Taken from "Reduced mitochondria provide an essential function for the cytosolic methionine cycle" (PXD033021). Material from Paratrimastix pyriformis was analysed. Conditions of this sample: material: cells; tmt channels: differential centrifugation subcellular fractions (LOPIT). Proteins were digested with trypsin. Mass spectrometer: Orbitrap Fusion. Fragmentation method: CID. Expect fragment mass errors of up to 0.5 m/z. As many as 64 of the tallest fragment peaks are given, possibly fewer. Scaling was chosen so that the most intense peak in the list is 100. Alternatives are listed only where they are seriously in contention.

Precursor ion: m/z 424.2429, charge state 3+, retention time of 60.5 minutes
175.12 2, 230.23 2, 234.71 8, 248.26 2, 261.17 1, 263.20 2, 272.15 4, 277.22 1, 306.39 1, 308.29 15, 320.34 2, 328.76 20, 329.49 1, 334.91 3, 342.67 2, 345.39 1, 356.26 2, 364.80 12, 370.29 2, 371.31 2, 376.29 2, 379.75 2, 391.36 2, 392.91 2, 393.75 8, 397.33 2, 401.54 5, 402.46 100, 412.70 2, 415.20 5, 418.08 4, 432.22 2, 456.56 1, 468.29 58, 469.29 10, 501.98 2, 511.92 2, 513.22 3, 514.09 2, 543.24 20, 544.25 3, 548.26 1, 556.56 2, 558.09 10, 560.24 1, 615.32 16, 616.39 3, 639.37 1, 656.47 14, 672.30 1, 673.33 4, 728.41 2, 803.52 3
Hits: {"(+229.16)-GAGQIM(+15.99)PPVR": 0.99}
PTMs: a TMT 6/10/11-plex tag on the N-terminus and oxidation on M6
Elemental formula: C52[13C]4H96N15[15N]O15S
Error: +0.2 ppm
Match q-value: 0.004
Stretches of unproven order: G1-G3, P7-V9
Fragment annotation:
175.12 2 [y1+], 230.23 2 [none], 234.71 8 [y4++], 248.26 2 [none], 261.17 1 [none], 263.20 2 [none], 272.15 4 [none], 277.22 1 [none], 306.39 1 [none], 308.29 15 [y5++], 320.34 2 [none], 328.76 20 [b5++], 329.49 1 [none], 334.91 3 [none], 342.67 2 [none], 345.39 1 [none], 356.26 2 [none], 364.80 12 [y6++], 370.29 2 [none], 371.31 2 [none], 376.29 2 [none], 379.75 2 [none], 391.36 2 [none], 392.91 2 [none], 393.75 8 [none], 397.33 2 [none], 401.54 5 [none], 402.46 100 [b6++], 412.70 2 [none], 415.20 5 [b3+], 418.08 4 [none], 432.22 2 [none], 456.56 1 [none], 468.29 58 [y4+], 469.29 10 [y4+ iso1], 501.98 2 [none], 511.92 2 [none], 513.22 3 [none], 514.09 2 [none], 543.24 20 [b4+], 544.25 3 [b4+ iso1], 548.26 1 [none], 556.56 2 [none], 558.09 10 [none], 560.24 1 [none], 615.32 16 [y5+], 616.39 3 [y5+ iso1], 639.37 1 [none], 656.47 14 [b5+], 672.30 1 [none], 673.33 4 [none], 728.41 2 [y6+], 803.52 3 [b6+]